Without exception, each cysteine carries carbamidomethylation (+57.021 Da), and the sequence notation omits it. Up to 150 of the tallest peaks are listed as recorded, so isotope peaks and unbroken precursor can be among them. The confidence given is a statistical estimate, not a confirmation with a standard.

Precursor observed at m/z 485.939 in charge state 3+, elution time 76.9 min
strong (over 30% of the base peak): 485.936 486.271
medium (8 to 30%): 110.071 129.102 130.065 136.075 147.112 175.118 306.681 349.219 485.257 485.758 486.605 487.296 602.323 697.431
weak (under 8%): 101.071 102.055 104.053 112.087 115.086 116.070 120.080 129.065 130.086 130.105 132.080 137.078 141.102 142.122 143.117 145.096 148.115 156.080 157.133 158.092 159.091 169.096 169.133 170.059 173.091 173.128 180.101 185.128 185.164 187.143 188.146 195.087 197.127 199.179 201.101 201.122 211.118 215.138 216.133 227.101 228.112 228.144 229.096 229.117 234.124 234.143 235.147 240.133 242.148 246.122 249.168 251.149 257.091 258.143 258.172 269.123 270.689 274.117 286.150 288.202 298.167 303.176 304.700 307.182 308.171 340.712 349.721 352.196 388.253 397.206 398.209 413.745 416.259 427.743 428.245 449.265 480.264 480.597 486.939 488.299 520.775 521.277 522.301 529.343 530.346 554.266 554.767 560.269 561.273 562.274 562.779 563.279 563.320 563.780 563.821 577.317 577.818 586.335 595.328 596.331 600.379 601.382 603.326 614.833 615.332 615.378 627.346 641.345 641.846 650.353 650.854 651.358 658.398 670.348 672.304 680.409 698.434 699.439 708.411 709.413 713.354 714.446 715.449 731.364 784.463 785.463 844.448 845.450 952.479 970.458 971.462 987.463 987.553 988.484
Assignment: ARIRDLEDALQR [99%]
Modified residues: none
Formula: C60H106N22O20
Calculated mass: 1454.7954 Da
Bond coverage: 8 of 11
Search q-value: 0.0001
Fragment ions: 485.936 is precursor³⁺ | 486.271 is precursor³⁺ iso1 | 486.605 is precursor³⁺ iso2 | 306.681 is b5²⁺ | 175.118 is y1 | 602.323 is y5 | 595.328 is b5-NH3 | 101.071 is immonium Q | 520.775 is b9²⁺ | 416.259 is y3 | 577.317 is b10²⁺ | 102.055 is immonium E | 307.182 is b5²⁺ iso1 | 486.939 is precursor³⁺ iso3 | 521.277 is b9²⁺ iso1 | 844.448 is y7 | 614.833 is y10²⁺ | 641.345 is b11²⁺ | 577.818 is b10²⁺ iso1 | 708.411 is b6-NH3 | 641.846 is b11²⁺ iso1 | 211.118 is b2-NH3 | 303.176 is y2 | 731.364 is y6 | 158.092 is y1-NH3 | 603.326 is y5 iso1 | 112.087 is immonium R-NH3 | 615.332 is y10²⁺ iso1 | 427.743 is b7²⁺ | 596.331 is b5-NH3 iso1 | 286.150 is y2-NH3 | 845.450 is y7 iso1 | 480.264 is precursor-NH3³⁺ | 709.413 is b6-NH3 iso1 | 713.354 is y6-H2O | 952.479 is b8-NH3 | 428.245 is b7²⁺ iso1 | 298.167 is b5-NH3²⁺ | 480.597 is precursor-NH3³⁺ iso1 | 228.144 is b2 | 249.168 is b4²⁺

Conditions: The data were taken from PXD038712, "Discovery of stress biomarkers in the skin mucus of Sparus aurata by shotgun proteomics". Origin (species): Sparus aurata. The sample: material: skin mucus; treatment: hypoxia. Peptides were generated by digestion with trypsin. The experiment used Q Exactive as its mass spectrometer.